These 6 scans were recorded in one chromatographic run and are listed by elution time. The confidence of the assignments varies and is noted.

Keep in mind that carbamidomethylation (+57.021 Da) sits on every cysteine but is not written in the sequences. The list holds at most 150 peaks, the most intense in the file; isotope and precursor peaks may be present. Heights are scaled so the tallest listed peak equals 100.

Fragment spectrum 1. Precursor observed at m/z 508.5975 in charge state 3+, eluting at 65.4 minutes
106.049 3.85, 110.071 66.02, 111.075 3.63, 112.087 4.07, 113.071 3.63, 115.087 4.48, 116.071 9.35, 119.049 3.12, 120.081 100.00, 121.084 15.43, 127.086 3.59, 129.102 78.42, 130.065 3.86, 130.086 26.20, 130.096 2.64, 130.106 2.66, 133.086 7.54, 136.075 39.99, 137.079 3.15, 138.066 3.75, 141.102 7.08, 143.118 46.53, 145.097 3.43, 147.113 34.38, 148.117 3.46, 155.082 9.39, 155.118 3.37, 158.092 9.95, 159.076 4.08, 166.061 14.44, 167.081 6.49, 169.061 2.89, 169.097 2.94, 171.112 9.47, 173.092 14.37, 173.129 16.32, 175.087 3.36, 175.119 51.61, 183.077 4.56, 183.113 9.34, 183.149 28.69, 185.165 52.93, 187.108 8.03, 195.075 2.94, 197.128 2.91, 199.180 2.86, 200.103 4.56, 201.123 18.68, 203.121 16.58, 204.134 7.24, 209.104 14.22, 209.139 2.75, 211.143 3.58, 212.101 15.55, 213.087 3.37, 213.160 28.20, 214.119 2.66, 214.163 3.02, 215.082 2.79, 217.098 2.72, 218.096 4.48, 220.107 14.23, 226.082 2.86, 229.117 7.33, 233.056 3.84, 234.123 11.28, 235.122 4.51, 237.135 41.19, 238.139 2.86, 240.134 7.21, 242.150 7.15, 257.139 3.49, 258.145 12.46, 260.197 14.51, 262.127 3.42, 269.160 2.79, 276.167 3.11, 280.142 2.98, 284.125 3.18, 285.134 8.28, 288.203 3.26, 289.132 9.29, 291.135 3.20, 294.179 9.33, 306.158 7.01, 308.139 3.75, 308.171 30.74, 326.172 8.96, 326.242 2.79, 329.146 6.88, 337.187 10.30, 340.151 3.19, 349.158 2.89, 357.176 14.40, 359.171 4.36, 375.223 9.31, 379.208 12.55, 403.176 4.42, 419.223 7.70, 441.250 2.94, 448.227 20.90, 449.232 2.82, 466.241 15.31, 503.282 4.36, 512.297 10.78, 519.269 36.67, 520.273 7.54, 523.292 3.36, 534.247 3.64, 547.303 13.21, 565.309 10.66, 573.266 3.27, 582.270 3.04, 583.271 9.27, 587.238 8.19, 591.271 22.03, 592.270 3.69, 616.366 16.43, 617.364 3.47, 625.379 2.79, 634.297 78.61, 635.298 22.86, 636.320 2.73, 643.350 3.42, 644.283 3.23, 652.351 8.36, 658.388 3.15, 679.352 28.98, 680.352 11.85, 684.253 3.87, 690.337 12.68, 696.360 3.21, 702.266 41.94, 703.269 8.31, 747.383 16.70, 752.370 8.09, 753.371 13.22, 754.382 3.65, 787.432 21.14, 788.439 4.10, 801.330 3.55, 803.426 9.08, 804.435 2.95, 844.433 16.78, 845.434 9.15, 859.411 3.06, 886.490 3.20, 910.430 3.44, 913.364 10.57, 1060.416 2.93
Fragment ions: y1 = 175.12; y2 = 306.16; y4 = 519.27; y5 = 634.30; y6 = 747.38; y7 = 844.43; b2 = 237.14; b3 = 308.17; b4 = 379.21; b5 = 466.24; b6 = 565.31; b7 = 679.35; y1-NH3 = 158.09; y2-NH3 = 289.13; y3-NH3 = 403.18; b5-H2O = 448.23; b6-H2O = 547.30; a2 = 209.14; int ASV-H2O = 240.13; int ASV = 258.15; int HAA = 280.14; int PID = 326.17; int DVN = 329.15; Imm-H = 110.07; Imm-R-NH3 = 112.09; Imm-H+i = 111.08; b2+i = 238.14; b5-H2O+i = 449.23; y4+i = 520.27; y5+i = 635.30; b7+i = 680.35; y7+i = 845.43
Plausible peptides:
  VHAASVNPIDVNMR isolated at M+1, very likely, 90%
Species: Homo sapiens
Precursor neutral mass: 1522.771 Da (M+1 peak)
Residues whose order the peaks leave open: V1-H2, V11-N12

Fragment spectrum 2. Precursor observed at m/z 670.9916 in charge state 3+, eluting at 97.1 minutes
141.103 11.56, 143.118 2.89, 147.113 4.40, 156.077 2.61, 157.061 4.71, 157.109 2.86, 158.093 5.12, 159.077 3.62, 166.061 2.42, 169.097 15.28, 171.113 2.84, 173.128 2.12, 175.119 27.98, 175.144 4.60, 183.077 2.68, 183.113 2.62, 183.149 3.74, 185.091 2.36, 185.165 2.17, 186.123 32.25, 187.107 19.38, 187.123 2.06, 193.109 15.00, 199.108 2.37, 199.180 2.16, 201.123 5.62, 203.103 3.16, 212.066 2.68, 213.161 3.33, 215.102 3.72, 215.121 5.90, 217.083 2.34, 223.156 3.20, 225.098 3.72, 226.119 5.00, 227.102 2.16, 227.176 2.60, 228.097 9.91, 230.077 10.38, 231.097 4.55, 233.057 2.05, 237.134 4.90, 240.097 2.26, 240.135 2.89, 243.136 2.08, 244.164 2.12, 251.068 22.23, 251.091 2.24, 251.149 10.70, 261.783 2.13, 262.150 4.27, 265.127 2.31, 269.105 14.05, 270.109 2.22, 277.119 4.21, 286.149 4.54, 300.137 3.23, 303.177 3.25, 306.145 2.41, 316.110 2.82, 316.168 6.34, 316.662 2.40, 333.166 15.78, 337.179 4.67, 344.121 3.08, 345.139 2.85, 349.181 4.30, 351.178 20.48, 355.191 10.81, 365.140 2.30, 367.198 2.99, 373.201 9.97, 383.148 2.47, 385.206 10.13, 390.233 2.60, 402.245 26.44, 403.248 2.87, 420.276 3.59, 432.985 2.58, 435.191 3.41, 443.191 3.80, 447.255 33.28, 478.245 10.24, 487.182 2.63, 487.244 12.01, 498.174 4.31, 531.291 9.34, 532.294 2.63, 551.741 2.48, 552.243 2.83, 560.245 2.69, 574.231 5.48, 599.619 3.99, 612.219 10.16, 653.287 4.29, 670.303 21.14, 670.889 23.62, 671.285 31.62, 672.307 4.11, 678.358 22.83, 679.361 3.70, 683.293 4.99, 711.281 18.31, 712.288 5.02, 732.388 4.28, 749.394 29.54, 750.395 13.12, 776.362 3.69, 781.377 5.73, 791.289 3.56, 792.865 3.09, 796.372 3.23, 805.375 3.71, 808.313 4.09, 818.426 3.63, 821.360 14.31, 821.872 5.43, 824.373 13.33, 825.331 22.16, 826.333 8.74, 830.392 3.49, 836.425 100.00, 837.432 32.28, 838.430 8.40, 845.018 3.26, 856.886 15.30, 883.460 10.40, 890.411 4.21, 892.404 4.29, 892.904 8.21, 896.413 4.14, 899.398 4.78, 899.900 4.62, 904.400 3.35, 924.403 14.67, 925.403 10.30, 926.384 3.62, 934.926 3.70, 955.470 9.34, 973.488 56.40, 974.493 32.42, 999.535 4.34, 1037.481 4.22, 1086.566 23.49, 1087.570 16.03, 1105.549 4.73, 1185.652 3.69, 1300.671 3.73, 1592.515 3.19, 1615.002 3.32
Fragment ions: y1 = 175.12; y3 = 303.18; y4 = 402.25; y5 = 531.29; y6 = 678.36; y7 = 749.39; y8 = 836.43; y9 = 973.49; y9²⁺ = 487.24; y10 = 1086.57; y11 = 1185.65; y15²⁺ = 830.39; y16³⁺ = 599.62; b3 = 351.18; b6 = 711.28; b7 = 825.33; b8 = 924.40; b9 = 1037.48; y1-H2O = 157.11; y1-NH3 = 158.09; y3-NH3 = 286.15; y8-H2O = 818.43; y9-H2O = 955.47; y9-H2O²⁺ = 478.25; y16-NH3²⁺ = 890.41; b3-H2O = 333.17; b7-NH3 = 808.31; a2 = 186.12; a6 = 683.29; int SA = 159.08; int VL-CO = 185.17; int VL = 213.16; int LH-CO = 223.16; int HS = 225.10; int ND = 230.08; int VH = 237.13; int LH = 251.15; int HM = 269.11; int FE = 277.12; int SAF = 306.15; int NDN = 344.12; int HMN = 383.15; int NDNV = 443.19; int HMND = 498.17; int HM+i = 270.11; y4+i = 403.25; y5+i = 532.29; y6+i = 679.36; b6+i = 712.29; y7+i = 750.40; b7+i = 826.33; y8+i = 837.43; y8+2i = 838.43; b8+i = 925.40; y9+i = 974.49; y10+i = 1087.57
Plausible peptides:
  NVHMNDNVLHSAFEVGAR isolated at M+1, very likely, 90%
Species: Homo sapiens
Precursor neutral mass: 2009.953 Da (M+1 peak)
Residues whose order the peaks leave open: N1-V2, M4-D6, G16-A17

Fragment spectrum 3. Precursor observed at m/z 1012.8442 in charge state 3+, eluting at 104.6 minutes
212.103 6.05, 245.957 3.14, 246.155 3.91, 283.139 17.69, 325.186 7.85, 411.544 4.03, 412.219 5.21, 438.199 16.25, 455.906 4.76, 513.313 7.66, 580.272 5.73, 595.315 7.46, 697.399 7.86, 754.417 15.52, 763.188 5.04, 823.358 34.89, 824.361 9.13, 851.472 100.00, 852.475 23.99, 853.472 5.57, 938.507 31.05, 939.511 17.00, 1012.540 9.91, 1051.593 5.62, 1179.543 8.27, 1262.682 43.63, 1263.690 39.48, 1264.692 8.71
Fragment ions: y2 = 246.16; y5 = 513.31; y7 = 697.40; y8 = 754.42; y9 = 851.47; y10 = 938.51; y11 = 1051.59; y13 = 1262.68; b6 = 595.32; int PN = 212.10; int QPG = 283.14; int PNL = 325.19; int PNLS = 412.22; int PPQD = 438.20; int PPQDAA = 580.27; y9+i = 852.48; y9+2i = 853.47; y10+i = 939.51; y13+i = 1263.69; y13+2i = 1264.69
Plausible peptides:
  ALQPGQPGTTPPQDAAQDPNLSPGPSPAVAR isolated at M+1, very likely, 85%
Species: Homo sapiens
Precursor neutral mass: 3035.511 Da (M+1 peak)
Residues whose order the peaks leave open: A1-Q6, P7-D18, P19-N20, P25-S26, P27-V29, A30-R31

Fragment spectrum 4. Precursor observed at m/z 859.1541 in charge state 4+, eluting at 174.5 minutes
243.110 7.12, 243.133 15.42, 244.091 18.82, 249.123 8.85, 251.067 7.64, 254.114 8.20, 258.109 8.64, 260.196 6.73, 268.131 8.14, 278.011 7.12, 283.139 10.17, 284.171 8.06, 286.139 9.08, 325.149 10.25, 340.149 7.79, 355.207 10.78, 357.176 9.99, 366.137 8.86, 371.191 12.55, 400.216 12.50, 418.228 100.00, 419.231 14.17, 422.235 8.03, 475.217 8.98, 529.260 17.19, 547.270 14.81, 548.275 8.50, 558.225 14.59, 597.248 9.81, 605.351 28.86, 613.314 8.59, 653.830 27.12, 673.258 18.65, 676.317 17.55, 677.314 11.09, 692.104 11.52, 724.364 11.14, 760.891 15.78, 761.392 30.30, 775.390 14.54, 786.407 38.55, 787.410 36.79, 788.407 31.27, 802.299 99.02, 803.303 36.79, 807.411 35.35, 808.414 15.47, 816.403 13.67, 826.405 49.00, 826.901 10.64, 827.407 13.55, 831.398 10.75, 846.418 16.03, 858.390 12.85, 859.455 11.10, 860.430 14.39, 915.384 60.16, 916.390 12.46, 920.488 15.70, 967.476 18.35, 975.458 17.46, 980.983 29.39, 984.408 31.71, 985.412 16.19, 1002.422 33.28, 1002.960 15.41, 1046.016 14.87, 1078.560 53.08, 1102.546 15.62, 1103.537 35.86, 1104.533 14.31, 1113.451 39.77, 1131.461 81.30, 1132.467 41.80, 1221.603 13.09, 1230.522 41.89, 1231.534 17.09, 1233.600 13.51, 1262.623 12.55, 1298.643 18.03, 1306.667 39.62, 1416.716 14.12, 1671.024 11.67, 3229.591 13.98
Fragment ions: y4 = 418.23; y5 = 547.27; y6 = 676.32; y7 = 775.39; y8 = 846.42; y9 = 975.46; y10 = 1103.54; y13 = 1416.72; y15²⁺ = 816.40; y18²⁺ = 980.98; b5 = 558.23; b6 = 673.26; b7 = 802.30; b8 = 915.38; b9 = 1002.42; b10 = 1131.46; b11 = 1230.52; y4-H2O = 400.22; y5-H2O = 529.26; y15-H2O²⁺ = 807.41; b9-H2O = 984.41; b10-H2O = 1113.45; int NQ = 243.11; int EL = 243.13; int EN = 244.09; int LEN = 357.18; y4+i = 419.23; y5+i = 548.28; y6+i = 677.31; b7+i = 803.30; b8+i = 916.39; b9-H2O+i = 985.41; y10+i = 1104.53; b10+i = 1132.47; b11+i = 1231.53
Plausible peptides:
  HSGFEDELSEVLENQSSQAELKEAVEEPSSK isolated at M+1, very likely, 90%
Species: Homo sapiens
Precursor neutral mass: 3432.587 Da (M+1 peak)
Residues whose order the peaks leave open: H1-E5, L12-E13, N14-S16, S17-Q18, A19-L21, P28-K31

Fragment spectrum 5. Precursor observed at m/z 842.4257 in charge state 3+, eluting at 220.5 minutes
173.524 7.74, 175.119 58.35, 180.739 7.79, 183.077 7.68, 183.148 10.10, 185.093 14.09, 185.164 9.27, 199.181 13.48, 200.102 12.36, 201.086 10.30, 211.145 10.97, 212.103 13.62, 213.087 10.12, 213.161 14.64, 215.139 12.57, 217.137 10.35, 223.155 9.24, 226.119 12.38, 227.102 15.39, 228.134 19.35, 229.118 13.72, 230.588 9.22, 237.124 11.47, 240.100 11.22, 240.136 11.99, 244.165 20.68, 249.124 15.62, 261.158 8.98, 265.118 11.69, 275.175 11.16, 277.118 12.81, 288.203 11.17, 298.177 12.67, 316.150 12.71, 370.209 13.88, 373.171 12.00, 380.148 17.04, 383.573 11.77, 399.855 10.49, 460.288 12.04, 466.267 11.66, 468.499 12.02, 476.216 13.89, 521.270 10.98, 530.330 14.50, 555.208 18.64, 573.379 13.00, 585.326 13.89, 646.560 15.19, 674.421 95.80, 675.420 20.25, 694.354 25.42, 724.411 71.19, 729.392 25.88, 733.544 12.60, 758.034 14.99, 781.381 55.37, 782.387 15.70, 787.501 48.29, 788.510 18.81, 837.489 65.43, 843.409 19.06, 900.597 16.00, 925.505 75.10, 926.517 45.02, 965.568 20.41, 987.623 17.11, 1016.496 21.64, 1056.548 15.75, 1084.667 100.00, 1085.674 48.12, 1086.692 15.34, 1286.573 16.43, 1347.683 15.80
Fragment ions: y1 = 175.12; y2 = 288.20; y4 = 460.29; y5 = 573.38; y6 = 674.42; y7 = 787.50; y8 = 900.60; y9 = 987.62; y10 = 1084.67; b2 = 277.12; b4 = 476.22; y14-NH3²⁺ = 729.39; a2 = 249.12; int PSI = 298.18; int TSSP = 373.17; int TYD = 380.15; y6+i = 675.42; y7+i = 788.51; y10+i = 1085.67
Plausible peptides:
  FEQAFYTYDTSSPSILTLTAIR isolated at M+1, very likely, 90%
Precursor neutral mass: 2524.255 Da (M+1 peak)
Residues whose order the peaks leave open: F1-E2, Q3-A4, F5-S12, T19-A20

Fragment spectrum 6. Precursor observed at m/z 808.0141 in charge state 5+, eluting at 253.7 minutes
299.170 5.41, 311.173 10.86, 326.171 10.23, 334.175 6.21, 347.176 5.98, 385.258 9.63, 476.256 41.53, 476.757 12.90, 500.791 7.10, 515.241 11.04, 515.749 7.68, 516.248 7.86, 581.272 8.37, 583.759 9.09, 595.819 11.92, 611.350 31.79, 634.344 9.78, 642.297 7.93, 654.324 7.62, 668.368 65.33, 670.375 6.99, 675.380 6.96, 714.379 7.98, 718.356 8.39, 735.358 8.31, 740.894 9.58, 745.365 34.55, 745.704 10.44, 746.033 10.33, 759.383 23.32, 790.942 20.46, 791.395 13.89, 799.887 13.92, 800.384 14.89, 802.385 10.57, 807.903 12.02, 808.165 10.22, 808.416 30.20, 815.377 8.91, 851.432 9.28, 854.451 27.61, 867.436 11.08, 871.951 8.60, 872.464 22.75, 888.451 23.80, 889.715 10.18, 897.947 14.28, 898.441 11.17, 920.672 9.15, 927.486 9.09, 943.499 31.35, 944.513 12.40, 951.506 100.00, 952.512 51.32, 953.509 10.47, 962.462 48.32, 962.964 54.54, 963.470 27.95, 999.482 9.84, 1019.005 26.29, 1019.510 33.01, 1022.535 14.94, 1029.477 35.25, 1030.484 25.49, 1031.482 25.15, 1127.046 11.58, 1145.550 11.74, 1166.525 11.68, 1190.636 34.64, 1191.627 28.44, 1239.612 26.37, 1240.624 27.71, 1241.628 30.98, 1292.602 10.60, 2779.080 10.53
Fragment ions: y3 = 385.26; y5 = 611.35; y6 = 668.37; y7 = 854.45; y8 = 951.51; y8²⁺ = 476.26; y9 = 1022.54; y11 = 1190.64; y11²⁺ = 595.82; b14²⁺ = 799.89; b16²⁺ = 897.95; b17²⁺ = 962.46; b18²⁺ = 1019.01; y6-NH3²⁺ = 326.17; y17-NH3²⁺ = 927.49; int FSV = 334.18; y8²⁺+i = 476.76; b14²⁺+i = 800.38; y8+i = 952.51; y8+2i = 953.51; b17²⁺+i = 962.96; b17²⁺+2i = 963.47; b18²⁺+i = 1019.51
Plausible peptides:
  VFEKHDQDRDGALSPVELQSLFSVFPAAPWGPELPR isolated at M+1, likely, 80%
  VFEKHDQDRDGALSPVELQ[Deamidated]SLFSVFPAAPWGPELPR, long shot, 5%
Either deamidation, or the instrument picked a heavier isotope.
Species: Homo sapiens
Precursor neutral mass: 4035.034 Da (M+1 peak)

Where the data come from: The sample analysed here came from Homo sapiens. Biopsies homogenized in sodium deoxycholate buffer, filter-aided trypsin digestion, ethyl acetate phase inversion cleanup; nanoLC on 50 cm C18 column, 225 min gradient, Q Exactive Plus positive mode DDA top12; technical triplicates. Recorded for this sample: material: colon mucosa biopsy; clinical group: rheumatoid arthritis, gastrointestinal healthy; method: label-free LC-MS/MS, Q Exactive Plus, positive DDA. Protease for the digest: trypsin. Fragmentation method: HCD.